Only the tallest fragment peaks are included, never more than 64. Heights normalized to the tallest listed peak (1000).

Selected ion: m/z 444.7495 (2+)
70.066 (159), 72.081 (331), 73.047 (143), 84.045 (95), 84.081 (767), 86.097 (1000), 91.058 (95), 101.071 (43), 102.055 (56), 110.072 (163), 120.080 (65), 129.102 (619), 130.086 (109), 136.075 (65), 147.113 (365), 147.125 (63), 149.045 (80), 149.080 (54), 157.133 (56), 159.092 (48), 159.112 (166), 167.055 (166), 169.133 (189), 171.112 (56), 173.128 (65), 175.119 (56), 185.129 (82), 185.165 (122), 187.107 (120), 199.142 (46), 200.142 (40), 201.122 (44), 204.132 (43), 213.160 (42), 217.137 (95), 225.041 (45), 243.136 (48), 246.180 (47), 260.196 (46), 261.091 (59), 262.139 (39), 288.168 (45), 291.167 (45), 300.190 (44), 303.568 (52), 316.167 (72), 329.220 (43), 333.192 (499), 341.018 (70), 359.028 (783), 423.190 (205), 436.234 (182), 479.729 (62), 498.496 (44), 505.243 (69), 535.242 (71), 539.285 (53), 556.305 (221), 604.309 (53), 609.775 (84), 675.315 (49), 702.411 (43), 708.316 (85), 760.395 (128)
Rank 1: KGVVGDWK, firm, 98%
Mods: none; Precursor error: -2.3 ppm; Matched intensity: 39%; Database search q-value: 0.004; Taxon: Bos taurus; Observed mass: 887.484 Da; Stretches of unproven order: G2-V3, G5-D6
What each peak is: imm(V) (72.081), imm(K-NH3) (84.081), y1-H2O+ (129.102), y1-NH3+ (130.086), y1+ (147.113), imm(W) (159.092), y2-NH3+ (316.167), y2+ (333.192), prec-NH3++ (436.234), y4+ (505.243), b6-NH3+ (539.285), b6+ (556.305), y5+ (604.309), y7+ (760.395)

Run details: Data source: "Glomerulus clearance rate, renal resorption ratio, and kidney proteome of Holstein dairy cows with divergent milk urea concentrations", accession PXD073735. Biological source: Bos taurus. The sample: strain: German Holstein; material: kidney cortex and medulla; medium: total mixed ration, 15% crude protein. Digest: trypsin. These spectra were measured on Q Exactive HF.